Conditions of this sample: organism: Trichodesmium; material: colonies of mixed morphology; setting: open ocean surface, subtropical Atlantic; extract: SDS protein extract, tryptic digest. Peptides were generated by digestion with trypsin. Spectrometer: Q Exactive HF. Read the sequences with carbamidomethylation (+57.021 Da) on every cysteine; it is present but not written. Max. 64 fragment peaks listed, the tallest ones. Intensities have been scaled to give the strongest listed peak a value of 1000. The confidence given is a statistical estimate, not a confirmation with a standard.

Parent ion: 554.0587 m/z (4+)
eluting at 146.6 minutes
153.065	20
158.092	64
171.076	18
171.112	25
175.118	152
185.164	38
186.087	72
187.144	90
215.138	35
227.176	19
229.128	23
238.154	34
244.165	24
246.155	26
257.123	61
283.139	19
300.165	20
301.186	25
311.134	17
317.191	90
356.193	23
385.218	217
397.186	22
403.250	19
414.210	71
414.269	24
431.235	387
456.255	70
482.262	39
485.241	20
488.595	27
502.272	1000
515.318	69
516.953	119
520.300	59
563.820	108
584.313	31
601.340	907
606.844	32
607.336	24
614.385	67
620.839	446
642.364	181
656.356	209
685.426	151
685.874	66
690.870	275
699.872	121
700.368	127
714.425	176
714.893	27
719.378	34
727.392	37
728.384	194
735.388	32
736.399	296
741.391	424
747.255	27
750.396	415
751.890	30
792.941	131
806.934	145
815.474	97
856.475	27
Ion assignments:
175.118: y1
246.155: y2
317.191: y3
431.235: y4
502.272: y5
601.340: y6
714.425: y7
815.474: y8
385.218: b3
456.255: b4
520.300: b9^2
563.820: b10^2
620.839: b11^2
656.356: b12^2
699.872: b13^2
750.396: b14^2
806.934: b15^2
856.475: b16^2
158.092: y1-17
229.128: y2-17
300.165: y3-17
414.210: y4-17
485.241: y5-17
584.313: y6-17
685.874: y14-18^2
690.870: b13-18^2
741.391: b14-18^2
171.112: int AV
186.087: int NA
187.144: int IT-28
215.138: int IT
257.123: int ANA
356.193: int VANA
700.368: b13^2 isotope
Ranked matches:
#1 RLDAVNRITSNASTIVANAAR, probability 99%
Modifications: none | Calculated mass: 2212.2036 Da | Mass error: +0.9 ppm | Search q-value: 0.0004 | Precursor neutral mass: 2212.206 Da | Residues the ladder does not order: R1-D3, V5-T9